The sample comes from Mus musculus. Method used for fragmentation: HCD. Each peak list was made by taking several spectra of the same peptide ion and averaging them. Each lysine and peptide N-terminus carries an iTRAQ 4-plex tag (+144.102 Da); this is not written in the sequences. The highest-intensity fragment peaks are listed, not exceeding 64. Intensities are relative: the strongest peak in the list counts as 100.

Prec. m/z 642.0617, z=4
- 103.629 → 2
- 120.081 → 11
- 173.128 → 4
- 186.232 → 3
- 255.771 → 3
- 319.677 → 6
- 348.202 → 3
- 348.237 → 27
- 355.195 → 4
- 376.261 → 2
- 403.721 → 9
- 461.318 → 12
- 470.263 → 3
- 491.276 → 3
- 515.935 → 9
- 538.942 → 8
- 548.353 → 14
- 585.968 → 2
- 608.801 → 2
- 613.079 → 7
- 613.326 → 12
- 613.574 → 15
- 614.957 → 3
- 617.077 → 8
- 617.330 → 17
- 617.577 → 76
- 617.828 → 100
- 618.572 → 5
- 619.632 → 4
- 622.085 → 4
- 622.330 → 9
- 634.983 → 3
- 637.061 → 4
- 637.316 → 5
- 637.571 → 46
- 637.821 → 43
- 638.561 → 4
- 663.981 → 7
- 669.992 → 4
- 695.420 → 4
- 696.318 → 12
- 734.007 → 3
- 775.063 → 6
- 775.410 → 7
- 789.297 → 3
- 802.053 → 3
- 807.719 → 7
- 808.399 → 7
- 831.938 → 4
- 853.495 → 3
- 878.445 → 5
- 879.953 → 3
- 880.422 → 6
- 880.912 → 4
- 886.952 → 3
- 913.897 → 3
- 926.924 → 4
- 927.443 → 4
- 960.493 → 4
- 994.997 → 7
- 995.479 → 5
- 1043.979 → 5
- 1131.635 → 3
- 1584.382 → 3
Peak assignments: nothing assigned
Putative peptide: unidentified